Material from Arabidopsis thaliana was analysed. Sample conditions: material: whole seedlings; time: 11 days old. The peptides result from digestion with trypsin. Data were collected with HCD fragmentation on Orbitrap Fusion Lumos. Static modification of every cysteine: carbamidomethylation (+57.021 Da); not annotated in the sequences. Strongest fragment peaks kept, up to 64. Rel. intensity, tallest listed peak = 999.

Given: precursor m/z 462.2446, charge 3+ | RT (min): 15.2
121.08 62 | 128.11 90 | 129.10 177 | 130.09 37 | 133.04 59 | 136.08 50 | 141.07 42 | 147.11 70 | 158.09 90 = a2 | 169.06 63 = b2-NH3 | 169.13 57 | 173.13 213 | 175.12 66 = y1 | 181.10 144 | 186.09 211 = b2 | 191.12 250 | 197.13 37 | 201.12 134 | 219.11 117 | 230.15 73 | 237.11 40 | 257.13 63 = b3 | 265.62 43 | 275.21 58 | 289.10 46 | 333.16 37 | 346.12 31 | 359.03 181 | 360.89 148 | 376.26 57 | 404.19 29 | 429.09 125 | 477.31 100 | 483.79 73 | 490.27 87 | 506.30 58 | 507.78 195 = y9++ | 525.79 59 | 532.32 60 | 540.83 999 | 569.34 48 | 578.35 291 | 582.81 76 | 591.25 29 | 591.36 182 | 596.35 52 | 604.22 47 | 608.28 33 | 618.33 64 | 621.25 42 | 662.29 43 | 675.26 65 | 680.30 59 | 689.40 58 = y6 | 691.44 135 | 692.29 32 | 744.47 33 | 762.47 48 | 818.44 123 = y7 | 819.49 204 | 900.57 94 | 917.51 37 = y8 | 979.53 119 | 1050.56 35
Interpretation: GQANPVEGDTLKR
Confidence: 0.90
Molecular formula: C57H97N19O21 | Monoisotopic mass: 1383.7106 Da | Neutral mass: 1383.712 Da
Probably mixed in: FANACGAITTTKK, charge 3, m/z 461.58; its peaks: y1 147.11, b2 219.11, y2 275.21, b3 333.16, y3 376.26, b4 404.19, y4 477.31, y5 578.35, b6 621.25, y6 691.44, b7 692.29, y7 762.47, y9 979.53, y10 1050.56